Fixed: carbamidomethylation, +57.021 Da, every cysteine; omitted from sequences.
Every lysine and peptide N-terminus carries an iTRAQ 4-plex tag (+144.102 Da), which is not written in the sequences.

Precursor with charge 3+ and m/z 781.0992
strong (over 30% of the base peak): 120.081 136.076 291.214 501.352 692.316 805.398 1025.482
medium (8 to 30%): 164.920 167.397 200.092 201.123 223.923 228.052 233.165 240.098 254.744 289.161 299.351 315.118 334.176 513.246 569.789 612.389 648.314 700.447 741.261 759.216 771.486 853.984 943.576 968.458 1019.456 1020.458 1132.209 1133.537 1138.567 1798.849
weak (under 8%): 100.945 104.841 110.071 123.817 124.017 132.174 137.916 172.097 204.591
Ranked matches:
* MGGSSGALYGLFLTAAAQPLK (confidence 99%)
Modifications: only the fixed ones
Matched intensity: 58%
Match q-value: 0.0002
Source protein: Triokinase/FMN cyclase (Tkfc, Q8VC30)
Position in protein: 443-463
Neutral mass: 2340.276 Da
Annotation:
| m/z | ion |
|---|---|
| 120.081 | F immonium |
| 136.076 | Y immonium |
| 291.214 | y1 |
| 334.176 | LYG internal |
| 501.352 | y3 |
| 612.389 | y4-17 |
| 692.316 | b7 |
| 700.447 | y5 |
| 771.486 | y6 |
| 805.398 | b8 |
| 943.576 | y8 |
| 968.458 | b9 |
| 1025.482 | b10 |
| 1138.567 | b11 |

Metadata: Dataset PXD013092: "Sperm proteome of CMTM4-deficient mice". The sample was prepared from Mus musculus. Sample conditions: material: sperm; itraq mix: Cmtm4 knockout and wild type. The digesting enzyme was trypsin. MS used: Q Exactive.